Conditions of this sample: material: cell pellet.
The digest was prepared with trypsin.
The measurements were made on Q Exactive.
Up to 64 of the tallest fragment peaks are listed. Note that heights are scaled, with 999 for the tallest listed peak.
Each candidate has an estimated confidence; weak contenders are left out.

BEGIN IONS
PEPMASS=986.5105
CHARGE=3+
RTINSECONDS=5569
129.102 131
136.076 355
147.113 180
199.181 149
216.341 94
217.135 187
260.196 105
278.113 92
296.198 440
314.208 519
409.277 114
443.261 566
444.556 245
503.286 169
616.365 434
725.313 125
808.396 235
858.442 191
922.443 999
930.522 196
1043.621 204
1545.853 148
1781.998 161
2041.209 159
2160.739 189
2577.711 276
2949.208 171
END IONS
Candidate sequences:
#1 M[Oxidation]RVEYINPFSEAAYNILSQVLGGEIK: very likely, 90%
Molecular formula: C133H209N33O41S; Calculated monoisotopic mass: 2956.5004 Da; Precursor mass error: +3.1 ppm; Bonds covered: 7 of 25; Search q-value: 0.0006; Protein: Chemotaxis protein CheX (cheX, A0A0B7GUY3); Measured neutral mass: 2956.510 Da
What each peak is:
b7: 922.443
int. ILS: 314.208
int. ILS-18: 296.198
y6: 616.365
immonium Y: 136.076
b6: 808.396
y9: 930.522
b7-64: 858.442
y1: 147.113
y5: 503.286
y1-18: 129.102
y2: 260.196
int. YN: 278.113